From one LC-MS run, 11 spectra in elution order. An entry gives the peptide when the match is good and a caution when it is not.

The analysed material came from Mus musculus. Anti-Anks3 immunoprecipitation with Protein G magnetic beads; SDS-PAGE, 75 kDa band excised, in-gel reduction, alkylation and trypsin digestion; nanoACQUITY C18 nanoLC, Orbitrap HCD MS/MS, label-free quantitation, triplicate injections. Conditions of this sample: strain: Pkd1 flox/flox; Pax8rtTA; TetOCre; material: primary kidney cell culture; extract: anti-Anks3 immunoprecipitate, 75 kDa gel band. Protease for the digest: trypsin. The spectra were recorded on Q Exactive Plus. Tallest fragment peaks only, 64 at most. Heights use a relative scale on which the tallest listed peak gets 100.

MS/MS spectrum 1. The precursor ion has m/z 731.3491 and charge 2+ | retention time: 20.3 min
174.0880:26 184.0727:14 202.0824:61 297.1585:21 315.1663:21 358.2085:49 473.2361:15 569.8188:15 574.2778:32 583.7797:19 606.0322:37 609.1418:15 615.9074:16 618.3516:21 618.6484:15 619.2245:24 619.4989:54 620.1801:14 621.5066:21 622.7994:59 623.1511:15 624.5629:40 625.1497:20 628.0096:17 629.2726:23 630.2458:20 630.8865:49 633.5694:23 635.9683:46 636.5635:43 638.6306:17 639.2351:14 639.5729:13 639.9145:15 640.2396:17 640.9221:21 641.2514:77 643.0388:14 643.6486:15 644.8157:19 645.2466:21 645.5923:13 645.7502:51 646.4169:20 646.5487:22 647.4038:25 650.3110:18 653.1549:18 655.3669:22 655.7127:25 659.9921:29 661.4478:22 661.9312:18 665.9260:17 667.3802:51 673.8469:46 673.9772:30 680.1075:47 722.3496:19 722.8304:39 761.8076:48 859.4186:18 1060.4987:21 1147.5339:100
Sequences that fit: {"NSLSSNSGNKN(+0.98)GGPK": 0.75}
Peak identities: 174.0880 -> a2, 184.0727 -> b2-H2O, 202.0824 -> b2, 297.1585 -> b3-H2O, 315.1663 -> b3, 358.2085 -> y4, 473.2361 -> y5, 722.3496 -> precursor-H2O 2+, 722.8304 -> precursor-NH3 2+, 859.4186 -> y9, 1060.4987 -> y11, 1147.5339 -> y12

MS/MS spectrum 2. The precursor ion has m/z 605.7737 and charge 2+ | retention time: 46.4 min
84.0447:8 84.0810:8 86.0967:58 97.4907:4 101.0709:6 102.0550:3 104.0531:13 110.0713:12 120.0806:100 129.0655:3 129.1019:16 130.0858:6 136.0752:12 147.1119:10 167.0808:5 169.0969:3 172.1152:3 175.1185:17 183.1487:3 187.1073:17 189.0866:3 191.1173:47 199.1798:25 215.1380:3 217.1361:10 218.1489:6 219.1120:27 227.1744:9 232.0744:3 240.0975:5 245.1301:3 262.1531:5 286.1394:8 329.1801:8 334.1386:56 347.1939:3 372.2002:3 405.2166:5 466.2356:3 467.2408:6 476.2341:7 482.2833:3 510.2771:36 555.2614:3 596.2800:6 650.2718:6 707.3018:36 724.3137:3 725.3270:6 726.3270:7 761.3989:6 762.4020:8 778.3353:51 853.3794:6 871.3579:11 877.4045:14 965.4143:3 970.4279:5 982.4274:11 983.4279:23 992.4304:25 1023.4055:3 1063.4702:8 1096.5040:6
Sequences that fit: {"FADVAGC(+71.04)EEAK": 0.90}
Calculated monoisotopic mass: 1209.5336 Da | Intensity explained: 56%
Peak identities: 84.0447 -> E-H2O immonium, 84.0810 -> K-NH3 immonium, 101.0709 -> int(AG-CO), 102.0550 -> E immonium, 120.0806 -> F immonium, 129.0655 -> int(AG), 129.1019 -> y1-H2O, 130.0858 -> y1-NH3, 147.1119 -> y1, 191.1173 -> a2, 218.1489 -> y2, 219.1120 -> b2, 232.0744 -> int(GC(+71.04)), 286.1394 -> int(ADV), 329.1801 -> y3-H2O, 334.1386 -> b3, 347.1939 -> y3, 476.2341 -> y4, 650.2718 -> y5, 707.3018 -> y6, 778.3353 -> y7, 877.4045 -> y8, 992.4304 -> y9, 1063.4702 -> y10

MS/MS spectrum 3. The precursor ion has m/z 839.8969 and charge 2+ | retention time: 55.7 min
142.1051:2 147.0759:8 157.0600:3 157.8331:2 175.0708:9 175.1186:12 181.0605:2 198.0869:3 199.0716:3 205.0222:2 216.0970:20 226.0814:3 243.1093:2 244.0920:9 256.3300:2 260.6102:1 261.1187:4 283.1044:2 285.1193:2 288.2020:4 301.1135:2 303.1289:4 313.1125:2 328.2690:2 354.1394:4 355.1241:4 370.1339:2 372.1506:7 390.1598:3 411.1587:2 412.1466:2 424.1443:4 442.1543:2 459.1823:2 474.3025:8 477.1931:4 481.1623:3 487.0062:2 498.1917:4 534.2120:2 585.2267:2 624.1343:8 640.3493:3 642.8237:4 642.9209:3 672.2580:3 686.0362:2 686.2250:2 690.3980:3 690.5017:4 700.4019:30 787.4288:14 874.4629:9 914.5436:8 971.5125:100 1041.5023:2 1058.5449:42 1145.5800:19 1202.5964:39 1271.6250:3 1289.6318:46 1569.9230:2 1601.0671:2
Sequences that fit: {"SSSQSGSSPSSPESVLR": 0.99}
Calculated monoisotopic mass: 1677.7806 Da | Intensity explained: 79%
Peak identities: 147.0759 -> a2, 157.0600 -> b2-H2O, 175.0708 -> b2, 175.1186 -> y1, 198.0869 -> int(SQ-H2O), 216.0970 -> int(SQ), 244.0920 -> b3-H2O, 285.1193 -> int(SSQ-H2O), 288.2020 -> y2, 303.1289 -> int(SSQ), 372.1506 -> b4-H2O, 390.1598 -> b4, 459.1823 -> b5-H2O, 474.3025 -> y4, 477.1931 -> b5, 534.2120 -> b6, 700.4019 -> y6, 787.4288 -> y7, 874.4629 -> y8, 971.5125 -> y9, 1058.5449 -> y10, 1145.5800 -> y11, 1202.5964 -> y12, 1271.6250 -> y13-H2O, 1289.6318 -> y13

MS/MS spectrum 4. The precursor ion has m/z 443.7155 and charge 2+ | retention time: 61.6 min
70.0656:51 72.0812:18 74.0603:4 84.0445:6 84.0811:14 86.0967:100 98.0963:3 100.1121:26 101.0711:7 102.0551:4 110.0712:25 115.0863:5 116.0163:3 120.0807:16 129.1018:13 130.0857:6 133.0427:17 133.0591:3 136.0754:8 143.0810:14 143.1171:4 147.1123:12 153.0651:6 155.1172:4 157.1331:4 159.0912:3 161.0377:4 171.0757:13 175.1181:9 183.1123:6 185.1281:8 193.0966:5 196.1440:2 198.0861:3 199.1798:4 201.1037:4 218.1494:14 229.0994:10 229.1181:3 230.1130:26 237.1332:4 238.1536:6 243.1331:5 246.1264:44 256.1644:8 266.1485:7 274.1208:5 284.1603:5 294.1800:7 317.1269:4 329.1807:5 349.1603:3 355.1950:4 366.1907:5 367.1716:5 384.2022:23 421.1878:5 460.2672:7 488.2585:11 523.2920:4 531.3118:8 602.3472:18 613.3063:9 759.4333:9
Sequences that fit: {"C(+57.02)LFVHPN": 0.30}
Peak identities: 70.0656 -> P immonium, 72.0812 -> V immonium, 86.0967 -> L/I immonium, 110.0712 -> H immonium, 120.0807 -> F immonium, 133.0427 -> a1, 133.0591 -> y1, 230.1130 -> y2, 237.1332 -> int(VH), 246.1264 -> a2, 274.1208 -> b2, 349.1603 -> y3-H2O, 367.1716 -> y3, 384.2022 -> int(FVH), 421.1878 -> b3, 613.3063 -> y5

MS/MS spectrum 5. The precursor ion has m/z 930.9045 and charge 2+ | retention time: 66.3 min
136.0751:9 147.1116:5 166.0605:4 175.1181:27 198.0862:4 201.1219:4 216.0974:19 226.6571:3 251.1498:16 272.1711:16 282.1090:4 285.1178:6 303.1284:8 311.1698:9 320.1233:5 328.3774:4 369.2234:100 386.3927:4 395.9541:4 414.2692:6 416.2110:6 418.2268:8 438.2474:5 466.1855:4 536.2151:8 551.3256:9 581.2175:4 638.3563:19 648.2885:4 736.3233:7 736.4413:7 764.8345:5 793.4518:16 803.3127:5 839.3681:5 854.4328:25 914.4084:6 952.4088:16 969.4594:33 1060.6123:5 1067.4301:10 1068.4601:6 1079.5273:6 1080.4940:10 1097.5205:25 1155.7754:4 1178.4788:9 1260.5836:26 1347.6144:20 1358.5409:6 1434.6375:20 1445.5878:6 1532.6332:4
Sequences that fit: {"LSQSSYQDSESLS(+79.97)PPR": 0.99}
Calculated monoisotopic mass: 1859.7939 Da | Intensity explained: 75%
Peak identities: 136.0751 -> Y immonium, 175.1181 -> y1, 198.0862 -> int(SQ-H2O), 201.1219 -> b2, 216.0974 -> int(SQ), 272.1711 -> y2, 285.1178 -> int(SQS-H2O), 303.1284 -> int(SQS), 311.1698 -> b3-H2O, 369.2234 -> y3, 416.2110 -> b4, 438.2474 -> y4-H3PO4, 536.2151 -> y4, 551.3256 -> y5-H3PO4, 638.3563 -> y6-H3PO4, 648.2885 -> b6-H2O, 854.4328 -> y8-H3PO4, 952.4088 -> y8, 969.4594 -> y9-H3PO4, 1067.4301 -> y9, 1097.5205 -> y10-H3PO4, 1178.4788 -> y10-NH3, 1260.5836 -> y11-H3PO4, 1347.6144 -> y12-H3PO4, 1358.5409 -> y11, 1434.6375 -> y13-H3PO4, 1445.5878 -> y12, 1532.6332 -> y13

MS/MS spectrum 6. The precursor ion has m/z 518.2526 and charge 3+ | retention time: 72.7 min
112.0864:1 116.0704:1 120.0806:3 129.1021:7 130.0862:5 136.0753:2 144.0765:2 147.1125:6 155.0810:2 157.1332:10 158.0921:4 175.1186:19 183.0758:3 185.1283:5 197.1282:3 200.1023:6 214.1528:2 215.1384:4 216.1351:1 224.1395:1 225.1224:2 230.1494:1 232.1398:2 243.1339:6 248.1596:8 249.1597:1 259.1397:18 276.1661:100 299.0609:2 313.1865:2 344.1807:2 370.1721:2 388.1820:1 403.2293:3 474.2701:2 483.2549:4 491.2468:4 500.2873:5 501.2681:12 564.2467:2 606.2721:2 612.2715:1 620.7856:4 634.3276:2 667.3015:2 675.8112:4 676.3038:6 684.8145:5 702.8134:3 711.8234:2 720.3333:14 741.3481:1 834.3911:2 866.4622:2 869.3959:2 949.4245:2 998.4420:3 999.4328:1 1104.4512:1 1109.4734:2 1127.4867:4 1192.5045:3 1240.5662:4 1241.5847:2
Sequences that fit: none found

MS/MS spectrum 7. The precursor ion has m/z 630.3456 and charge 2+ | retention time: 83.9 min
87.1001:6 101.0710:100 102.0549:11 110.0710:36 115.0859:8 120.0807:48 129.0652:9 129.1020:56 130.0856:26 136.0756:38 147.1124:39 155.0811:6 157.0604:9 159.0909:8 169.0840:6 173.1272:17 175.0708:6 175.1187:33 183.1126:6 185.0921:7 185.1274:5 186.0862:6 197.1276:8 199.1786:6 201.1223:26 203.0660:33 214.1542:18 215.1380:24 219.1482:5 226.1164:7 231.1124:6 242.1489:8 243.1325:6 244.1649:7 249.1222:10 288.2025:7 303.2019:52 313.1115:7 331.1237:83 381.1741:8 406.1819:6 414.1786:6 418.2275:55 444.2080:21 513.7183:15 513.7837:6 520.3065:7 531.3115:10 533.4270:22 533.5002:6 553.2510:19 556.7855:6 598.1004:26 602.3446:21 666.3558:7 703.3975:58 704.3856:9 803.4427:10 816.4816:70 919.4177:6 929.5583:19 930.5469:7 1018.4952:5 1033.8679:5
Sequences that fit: {"SDQIITAIN(+0.98)GVK": 0.99}
Calculated monoisotopic mass: 1258.6769 Da | Intensity explained: 59%
Peak identities: 101.0710 -> Q immonium, 129.1020 -> y1-H2O, 130.0856 -> y1-NH3, 147.1124 -> y1, 175.0708 -> a2, 185.1274 -> int(AI), 197.1276 -> int(IT-H2O), 203.0660 -> b2, 214.1542 -> int(QI-CO), 215.1380 -> int(IT), 242.1489 -> int(QI), 303.2019 -> y3, 313.1115 -> b3-H2O, 331.1237 -> b3, 418.2275 -> y4, 444.2080 -> b4, 520.3065 -> y10-H2O 2+, 531.3115 -> y5, 602.3446 -> y6, 703.3975 -> y7, 816.4816 -> y8, 929.5583 -> y9

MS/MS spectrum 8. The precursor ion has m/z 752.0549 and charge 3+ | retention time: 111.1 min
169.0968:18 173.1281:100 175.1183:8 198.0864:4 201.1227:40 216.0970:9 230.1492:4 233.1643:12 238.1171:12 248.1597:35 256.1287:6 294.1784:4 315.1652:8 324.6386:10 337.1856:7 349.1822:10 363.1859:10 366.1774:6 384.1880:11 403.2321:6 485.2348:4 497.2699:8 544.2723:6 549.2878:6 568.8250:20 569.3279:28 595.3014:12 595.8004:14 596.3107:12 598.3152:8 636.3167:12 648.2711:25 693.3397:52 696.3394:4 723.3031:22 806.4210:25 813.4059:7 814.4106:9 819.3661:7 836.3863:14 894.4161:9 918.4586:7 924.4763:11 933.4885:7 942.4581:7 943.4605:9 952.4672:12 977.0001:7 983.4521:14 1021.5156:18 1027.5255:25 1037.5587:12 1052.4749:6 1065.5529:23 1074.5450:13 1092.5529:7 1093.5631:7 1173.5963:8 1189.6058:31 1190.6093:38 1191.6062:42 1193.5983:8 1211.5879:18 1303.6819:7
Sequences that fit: not identified

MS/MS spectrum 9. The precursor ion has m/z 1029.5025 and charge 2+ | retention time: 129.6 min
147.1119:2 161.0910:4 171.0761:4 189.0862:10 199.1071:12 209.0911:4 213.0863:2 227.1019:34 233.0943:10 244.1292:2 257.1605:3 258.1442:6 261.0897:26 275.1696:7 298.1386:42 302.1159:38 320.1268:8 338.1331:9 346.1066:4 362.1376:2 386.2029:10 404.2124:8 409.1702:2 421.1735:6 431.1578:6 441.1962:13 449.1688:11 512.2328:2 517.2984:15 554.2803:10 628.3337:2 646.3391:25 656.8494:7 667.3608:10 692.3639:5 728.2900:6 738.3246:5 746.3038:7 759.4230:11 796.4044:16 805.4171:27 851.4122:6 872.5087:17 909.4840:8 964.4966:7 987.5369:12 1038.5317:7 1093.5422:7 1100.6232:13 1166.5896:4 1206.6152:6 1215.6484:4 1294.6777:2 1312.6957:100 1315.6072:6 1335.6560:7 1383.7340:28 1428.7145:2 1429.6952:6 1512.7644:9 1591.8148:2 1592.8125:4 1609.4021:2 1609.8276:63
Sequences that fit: {"STMEPEAPDLDLIEIEQK": 0.99}
Calculated monoisotopic mass: 2056.9875 Da | Intensity explained: 88%
Peak identities: 147.1119 -> y1, 161.0910 -> a2, 171.0761 -> b2-H2O, 189.0862 -> b2, 199.1071 -> int(EP-CO), 209.0911 -> int(EP-H2O), 213.0863 -> int(PD), 227.1019 -> int(EP), 233.0943 -> int(TM), 257.1605 -> y2-H2O, 258.1442 -> y2-NH3, 261.0897 -> int(ME), 275.1696 -> y2, 298.1386 -> int(PEA), 302.1159 -> b3-H2O, 320.1268 -> b3, 362.1376 -> int(TME), 386.2029 -> y3-H2O, 404.2124 -> y3, 421.1735 -> a4, 431.1578 -> b4-H2O, 441.1962 -> int(PDLD), 449.1688 -> b4, 517.2984 -> y4, 554.2803 -> int(PDLDL), 628.3337 -> y5-H2O, 646.3391 -> y5, 656.8494 -> y11 2+, 667.3608 -> int(PDLDLI), 692.3639 -> y12 2+, 728.2900 -> b7-H2O, 746.3038 -> b7, 759.4230 -> y6, 796.4044 -> y14-H2O 2+, 805.4171 -> y14 2+, 872.5087 -> y7, 987.5369 -> y8, 1100.6232 -> y9, 1215.6484 -> y10, 1294.6777 -> y11-H2O, 1312.6957 -> y11, 1383.7340 -> y12, 1512.7644 -> y13, 1591.8148 -> y14-H2O, 1592.8125 -> y14-NH3, 1609.8276 -> y14

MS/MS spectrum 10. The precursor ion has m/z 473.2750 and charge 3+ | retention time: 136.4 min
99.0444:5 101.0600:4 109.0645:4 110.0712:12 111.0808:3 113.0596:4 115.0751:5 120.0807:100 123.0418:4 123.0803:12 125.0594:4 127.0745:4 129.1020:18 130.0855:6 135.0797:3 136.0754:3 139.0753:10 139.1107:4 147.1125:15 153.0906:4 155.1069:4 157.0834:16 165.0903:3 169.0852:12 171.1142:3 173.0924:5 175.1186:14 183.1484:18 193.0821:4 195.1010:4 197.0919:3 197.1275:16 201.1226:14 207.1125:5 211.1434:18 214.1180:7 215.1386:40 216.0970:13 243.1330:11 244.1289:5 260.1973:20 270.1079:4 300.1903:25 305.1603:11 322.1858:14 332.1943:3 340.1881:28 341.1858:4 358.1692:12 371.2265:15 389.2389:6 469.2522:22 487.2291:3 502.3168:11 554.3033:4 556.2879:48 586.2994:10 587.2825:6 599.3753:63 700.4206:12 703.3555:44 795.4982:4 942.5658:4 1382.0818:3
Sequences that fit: {"VNTAAFLTPLELK selected as M+1": 0.99}
Calculated monoisotopic mass: 1415.8024 Da | Intensity explained: 46%
Peak identities: 120.0807 -> F immonium, 129.1020 -> y1-H2O, 130.0855 -> y1-NH3, 147.1125 -> y1, 197.0919 -> b2-NH3, 214.1180 -> b2, 244.1289 -> int(TAA), 260.1973 -> y2, 300.1903 -> y5 2+, 332.1943 -> int(AFL), 340.1881 -> int(PLE), 358.1692 -> int(NTAA), 371.2265 -> y3-H2O, 389.2389 -> y3, 502.3168 -> y4, 586.2994 -> b6-H2O, 587.2825 -> b6-NH3, 599.3753 -> y5, 700.4206 -> y6, 795.4982 -> y7-H2O, 942.5658 -> y8-H2O

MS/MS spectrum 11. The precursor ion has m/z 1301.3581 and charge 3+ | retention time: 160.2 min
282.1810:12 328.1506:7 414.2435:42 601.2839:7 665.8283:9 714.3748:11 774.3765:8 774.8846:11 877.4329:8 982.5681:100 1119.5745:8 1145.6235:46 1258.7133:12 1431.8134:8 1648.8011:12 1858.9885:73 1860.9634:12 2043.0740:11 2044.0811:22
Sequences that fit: {"LPC(+57.02)LSPPTYATFQATPALIPTETTALYPSSALLPAAR selected as M+1": 0.60}
Peak identities: 282.1810 -> int(PAL), 328.1506 -> int(PTE), 414.2435 -> y4, 601.2839 -> int(PTETTA), 982.5681 -> y10, 1145.6235 -> y11, 1258.7133 -> y12, 1648.8011 -> b15, 1858.9885 -> y18, 2043.0740 -> b19, 2044.0811 -> b19 13C